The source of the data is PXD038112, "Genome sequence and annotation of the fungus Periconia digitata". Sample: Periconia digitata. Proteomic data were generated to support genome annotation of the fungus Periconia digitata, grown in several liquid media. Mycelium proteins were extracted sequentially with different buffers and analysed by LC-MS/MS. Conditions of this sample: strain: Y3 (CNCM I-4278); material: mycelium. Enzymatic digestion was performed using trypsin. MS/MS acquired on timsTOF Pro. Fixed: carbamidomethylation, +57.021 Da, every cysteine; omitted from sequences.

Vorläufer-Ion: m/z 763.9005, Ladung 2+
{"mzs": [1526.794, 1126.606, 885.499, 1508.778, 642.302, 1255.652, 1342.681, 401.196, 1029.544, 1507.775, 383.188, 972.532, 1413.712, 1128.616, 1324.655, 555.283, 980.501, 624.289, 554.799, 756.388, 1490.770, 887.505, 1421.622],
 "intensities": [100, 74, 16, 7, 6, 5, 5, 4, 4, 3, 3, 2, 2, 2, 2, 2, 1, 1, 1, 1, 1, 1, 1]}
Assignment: LASEPGSPDGTVAVVK
Confidence in the match: 90%
Could also be: n/a
PTMs: none
Elemental formula: C66H111N17O24
Mass error: -8.1 ppm
Explained intensity: 93%
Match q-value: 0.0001
Measured neutral mass: 1525.786 Da
Peak assignments: 383.188 b(4)-H2O, 401.196 b(4), 554.799 y(12)-H2O++, 555.283 b(6), 624.289 b(7)-H2O, 642.302 b(7), 885.499 y(9), 972.532 y(10), 1029.544 y(11), 1126.606 y(12), 1255.652 y(13), 1324.655 y(14)-H2O, 1342.681 y(14), 1413.712 y(15), 1526.794 prec